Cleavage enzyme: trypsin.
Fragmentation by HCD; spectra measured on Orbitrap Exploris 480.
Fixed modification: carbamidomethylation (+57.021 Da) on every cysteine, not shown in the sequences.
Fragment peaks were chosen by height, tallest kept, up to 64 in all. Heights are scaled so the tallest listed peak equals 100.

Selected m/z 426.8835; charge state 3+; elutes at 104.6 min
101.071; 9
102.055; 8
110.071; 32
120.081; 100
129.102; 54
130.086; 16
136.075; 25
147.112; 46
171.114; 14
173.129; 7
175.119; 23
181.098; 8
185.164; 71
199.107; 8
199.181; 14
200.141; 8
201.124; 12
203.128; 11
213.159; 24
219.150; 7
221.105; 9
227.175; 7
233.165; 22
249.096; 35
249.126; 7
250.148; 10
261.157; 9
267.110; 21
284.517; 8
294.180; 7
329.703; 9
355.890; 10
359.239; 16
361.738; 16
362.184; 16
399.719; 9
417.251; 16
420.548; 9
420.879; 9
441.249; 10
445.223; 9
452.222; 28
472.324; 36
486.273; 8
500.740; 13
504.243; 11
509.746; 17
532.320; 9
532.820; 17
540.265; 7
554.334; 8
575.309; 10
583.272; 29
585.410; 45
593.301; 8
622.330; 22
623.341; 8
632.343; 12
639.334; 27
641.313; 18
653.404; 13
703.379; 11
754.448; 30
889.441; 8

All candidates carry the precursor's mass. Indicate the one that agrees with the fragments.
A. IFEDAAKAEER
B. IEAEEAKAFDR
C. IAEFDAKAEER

A

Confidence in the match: 99%
Marked peaks:
175.119  y1
504.243  y4
632.343  y5
703.379  y6
889.441  y8
445.223  y8++
509.746  y9++
583.272  y10++
261.157  b2
500.740  y9-H2O++
233.165  a2
420.879  p-H2O+++
102.055  E immonium
120.081  F immonium